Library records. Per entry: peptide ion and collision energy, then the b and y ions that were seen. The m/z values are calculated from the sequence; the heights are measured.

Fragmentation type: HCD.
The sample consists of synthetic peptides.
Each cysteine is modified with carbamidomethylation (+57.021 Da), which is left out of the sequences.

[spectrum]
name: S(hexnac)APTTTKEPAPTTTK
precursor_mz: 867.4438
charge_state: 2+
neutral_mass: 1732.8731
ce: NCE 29
#MZ,RA,ion
147.113,1,y_1
248.160,5,y_2
349.208,2,y_3
362.156,1,b_2
547.309,9,y_5
587.819,3,y_11^2+
686.870,100,y_13^2+
715.398,23,y_7
722.388,4,y_14^2+
844.441,9,y_8
972.536,7,y_9
1073.584,6,y_10
1174.631,5,y_11
1275.679,2,y_12
1372.732,7,y_13

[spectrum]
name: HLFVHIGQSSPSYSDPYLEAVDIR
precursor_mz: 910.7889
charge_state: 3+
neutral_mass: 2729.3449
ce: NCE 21
#MZ,RA,ion
175.119,4,y_1
251.150,14,b_2
288.203,34,y_2
374.219,2,b_6^2+
398.219,2,b_3
403.230,7,y_3
466.759,7,b_8^2+
497.287,3,b_4
502.298,5,y_4
510.275,6,b_9^2+
538.293,25,y_9^2+
553.791,18,b_10^2+
573.336,10,y_5
595.806,4,y_10^2+
602.317,2,b_11^2+
634.346,6,b_5
645.833,12,b_12^2+
702.378,16,y_6
720.854,1,y_12^2+
727.365,15,b_13^2+
747.430,7,b_6
770.881,18,b_14^2+
812.896,35,y_14^2+
815.462,10,y_7
828.394,100,b_15^2+
856.412,6,y_15^2+
876.921,6,b_16^2+
932.510,5,b_8
958.452,10,b_17^2+
978.525,5,y_8
1014.994,11,b_18^2+
1019.542,2,b_9
1049.010,2,y_19^2+
1075.578,59,y_9
1079.516,9,b_19^2+
1106.574,13,b_10
1115.034,7,b_20^2+
1117.540,2,y_20^2+
1164.568,4,b_21^2+
1167.074,2,y_21^2+
1190.605,12,y_10
1222.082,19,b_22^2+
1240.608,7,y_22^2+
1277.637,14,y_11
1278.624,11,b_23^2+
1290.659,1,b_12
1297.150,3,y_23^2+
1440.701,2,y_12
1527.733,2,y_13
1624.785,10,y_14
1655.781,8,b_15
1798.849,2,y_16

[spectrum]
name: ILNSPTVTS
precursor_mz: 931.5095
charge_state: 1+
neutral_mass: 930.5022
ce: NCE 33
#MZ,RA,ion
207.098,11,y_2
227.175,51,b_2
306.166,10,y_3
341.218,43,b_3
428.250,37,b_4
504.266,100,y_5
525.303,6,b_5
591.298,18,y_6
626.351,10,b_6
725.419,13,b_7

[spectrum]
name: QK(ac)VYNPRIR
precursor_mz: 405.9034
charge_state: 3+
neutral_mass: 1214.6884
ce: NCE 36
#MZ,RA,ion
175.119,28,y_1
271.182,29,y_4^2+
288.203,13,y_2
328.204,19,y_5^2+
409.735,84,y_6^2+
459.269,100,y_7^2+
464.754,1,b_7^2+
541.357,15,y_4
544.322,11,y_8^2+
655.400,7,y_5
818.463,8,y_6

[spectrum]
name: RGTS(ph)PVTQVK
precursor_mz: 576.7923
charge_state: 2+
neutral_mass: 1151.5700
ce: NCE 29
#MZ,RA,ion
147.113,47,y_1
214.130,7,b_2
246.181,36,y_2
315.178,5,b_3
339.652,7,b_6^2+
374.240,12,y_3
390.176,9,b_7^2+
454.205,5,b_8^2+
475.287,37,y_4
482.176,18,b_4
503.740,4,b_9^2+
671.409,100,y_6
678.297,41,b_6
838.407,3,y_7
907.403,38,b_8
939.455,4,y_8
996.476,2,y_9
1006.472,37,b_9

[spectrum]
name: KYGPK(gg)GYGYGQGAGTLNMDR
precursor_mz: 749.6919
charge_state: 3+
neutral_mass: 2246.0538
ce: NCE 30
#MZ,RA,ion
175.119,19,y_1
292.166,10,b_2
349.187,7,b_3
421.186,9,y_3
535.229,28,y_4
560.264,7,y_11^2+
593.288,9,b_10^2+
648.313,37,y_5
657.317,12,b_11^2+
685.828,12,b_12^2+
688.378,16,b_5
721.347,10,b_13^2+
745.399,7,b_6
749.361,68,y_6
749.857,35,b_14^2+
806.383,99,y_7
877.420,33,y_8
908.462,15,b_7
934.441,100,y_9
965.484,20,b_8
978.455,9,y_18^2+
979.465,11,b_18^2+
1062.500,11,y_10
1119.521,21,y_11
1128.547,20,b_9
1185.569,12,b_10
1313.627,8,b_11

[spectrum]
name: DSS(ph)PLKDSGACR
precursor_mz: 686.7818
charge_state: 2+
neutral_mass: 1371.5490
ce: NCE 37
#MZ,RA,ion
175.119,12,y_1
203.066,2,b_2
335.150,2,y_2
370.065,3,b_3
397.185,25,y_7^2+
406.187,3,y_3
453.727,8,y_8^2+
463.208,12,y_4
502.253,62,y_9^2+
550.240,81,y_5
665.267,100,y_6
793.362,100,y_7
906.446,29,y_8
1003.499,48,y_9

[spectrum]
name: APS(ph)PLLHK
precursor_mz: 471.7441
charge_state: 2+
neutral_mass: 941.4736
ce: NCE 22
#MZ,RA,ion
147.113,29,y_1
169.097,16,b_2
284.172,14,y_2
304.200,4,y_5^2+
336.096,28,b_3
387.699,27,y_6^2+
397.256,9,y_3
398.691,3,b_7^2+
436.225,100,y_7^2+
546.232,6,b_5
607.393,46,y_5
659.316,7,b_6
774.391,19,y_6
796.375,16,b_7
871.444,4,y_7

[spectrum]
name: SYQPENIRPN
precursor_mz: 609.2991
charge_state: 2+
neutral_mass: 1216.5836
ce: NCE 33
#MZ,RA,ion
251.103,10,b_2
379.161,3,b_3
386.215,24,y_3
420.222,5,y_7^2+
499.299,4,y_4
613.342,10,y_5
742.384,6,y_6
839.437,100,y_7
967.496,7,y_8